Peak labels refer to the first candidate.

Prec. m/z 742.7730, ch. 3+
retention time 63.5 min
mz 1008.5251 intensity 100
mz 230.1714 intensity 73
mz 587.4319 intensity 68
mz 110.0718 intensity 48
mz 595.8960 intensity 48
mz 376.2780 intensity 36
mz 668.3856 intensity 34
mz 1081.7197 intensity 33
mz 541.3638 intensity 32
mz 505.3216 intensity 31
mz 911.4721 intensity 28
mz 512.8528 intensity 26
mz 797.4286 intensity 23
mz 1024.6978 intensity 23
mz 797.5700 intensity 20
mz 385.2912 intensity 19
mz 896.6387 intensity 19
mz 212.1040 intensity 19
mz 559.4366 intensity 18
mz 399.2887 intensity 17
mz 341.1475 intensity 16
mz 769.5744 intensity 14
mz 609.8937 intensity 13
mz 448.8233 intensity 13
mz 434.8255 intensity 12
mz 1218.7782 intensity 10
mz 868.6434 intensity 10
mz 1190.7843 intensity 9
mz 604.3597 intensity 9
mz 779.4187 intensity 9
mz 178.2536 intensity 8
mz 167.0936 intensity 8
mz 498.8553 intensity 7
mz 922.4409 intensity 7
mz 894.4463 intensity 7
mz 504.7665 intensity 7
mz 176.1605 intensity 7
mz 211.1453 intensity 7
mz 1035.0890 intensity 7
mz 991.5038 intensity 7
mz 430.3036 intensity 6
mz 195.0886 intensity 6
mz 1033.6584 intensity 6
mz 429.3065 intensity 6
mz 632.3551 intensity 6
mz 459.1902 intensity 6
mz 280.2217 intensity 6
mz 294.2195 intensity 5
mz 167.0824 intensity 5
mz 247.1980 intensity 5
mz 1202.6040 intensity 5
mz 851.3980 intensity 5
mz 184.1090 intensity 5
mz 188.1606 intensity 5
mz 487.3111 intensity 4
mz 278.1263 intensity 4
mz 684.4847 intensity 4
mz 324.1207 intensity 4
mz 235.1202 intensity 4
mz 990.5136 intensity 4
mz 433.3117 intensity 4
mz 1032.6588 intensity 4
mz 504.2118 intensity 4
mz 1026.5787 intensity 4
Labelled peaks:
* 376.28 = y1
* 505.32 = y2
* 668.39 = y3
* 797.43 = y4
* 911.47 = y5
* 1008.53 = y6
* 504.77 = y6^2
* 1202.60 = y8
* 587.43 = b1
* 294.22 = b1^2
* 684.48 = b2
* 797.57 = b3
* 399.29 = b3^2
* 896.64 = b4
* 448.82 = b4^2
* 1024.70 = b5
* 512.85 = b5^2
* 1081.72 = b6
* 541.36 = b6^2
* 1218.78 = b7
* 609.89 = b7^2
* 487.31 = y2-18
* 779.42 = y4-18
* 894.45 = y5-17
* 990.51 = y6-18
* 991.50 = y6-17
* 559.44 = a1
* 769.57 = a3
* 868.64 = a4
* 1190.78 = a7
* 167.09 = GH-28 internal
* 184.11 = PN-28 internal
* 195.09 = GH internal
* 211.15 = PL internal
* 212.10 = PN internal
* 235.12 = HP internal
* 341.15 = PNE internal
* 504.21 = PNEY internal
* 632.36 = PLVQGH internal
* 110.07 = imm. H
* 230.17 = tag ion
Sequence: (tmt)-K(tmt)PLVQGHPNEYEK(tmt) [secure, 99%]
Modified residues: a TMT 6/10/11-plex tag on the N-terminus, a TMT 6/10/11-plex tag on K1 and a TMT 6/10/11-plex tag on K13
Molecular formula: C93[13C]12H167N22[15N]3O27
Calculated mass: 2225.2777 Da
Matched intensity: 81%
Bond coverage: 12 of 12
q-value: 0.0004
Protein: 4-hydroxy-tetrahydrodipicolinate reductase (dapB, B8FQZ3)
Taxon: Desulfitobacterium hafniense
Residues the ladder does not order: none

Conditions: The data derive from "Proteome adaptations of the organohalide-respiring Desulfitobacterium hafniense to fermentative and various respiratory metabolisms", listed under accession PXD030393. Species sampled: Desulfitobacterium hafniense DCB-2. Conditions of this sample: strain: DCB-2; material: cells; extract: OFF-Gel peptide fraction; fraction: 09. The digest was prepared with trypsin. Spectra were acquired by HCD fragmentation; the instrument was Orbitrap Fusion Lumos.